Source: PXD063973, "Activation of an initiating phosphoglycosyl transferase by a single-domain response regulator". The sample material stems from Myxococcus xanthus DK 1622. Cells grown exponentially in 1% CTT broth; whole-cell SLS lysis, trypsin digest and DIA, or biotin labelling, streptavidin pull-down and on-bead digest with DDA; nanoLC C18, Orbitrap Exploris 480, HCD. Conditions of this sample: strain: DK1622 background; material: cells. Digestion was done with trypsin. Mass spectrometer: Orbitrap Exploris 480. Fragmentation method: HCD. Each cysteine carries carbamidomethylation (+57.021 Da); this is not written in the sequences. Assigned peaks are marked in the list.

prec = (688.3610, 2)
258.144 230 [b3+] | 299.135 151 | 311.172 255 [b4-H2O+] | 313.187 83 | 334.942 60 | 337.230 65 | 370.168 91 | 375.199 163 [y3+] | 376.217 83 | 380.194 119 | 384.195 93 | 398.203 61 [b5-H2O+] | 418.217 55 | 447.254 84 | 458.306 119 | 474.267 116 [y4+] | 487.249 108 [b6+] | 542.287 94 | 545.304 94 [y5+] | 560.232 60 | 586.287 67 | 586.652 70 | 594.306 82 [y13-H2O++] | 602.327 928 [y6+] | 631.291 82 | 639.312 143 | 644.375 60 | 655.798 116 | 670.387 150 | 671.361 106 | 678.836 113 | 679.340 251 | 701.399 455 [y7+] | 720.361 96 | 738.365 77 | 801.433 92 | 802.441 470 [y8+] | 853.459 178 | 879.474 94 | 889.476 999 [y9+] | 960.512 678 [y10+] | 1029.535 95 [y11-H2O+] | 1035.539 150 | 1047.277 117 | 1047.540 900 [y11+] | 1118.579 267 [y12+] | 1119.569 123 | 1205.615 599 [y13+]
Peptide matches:
  AVSASASTVGAVEAR (confidence 99%)
Explained intensity: 67%
Bond coverage: 11 of 14
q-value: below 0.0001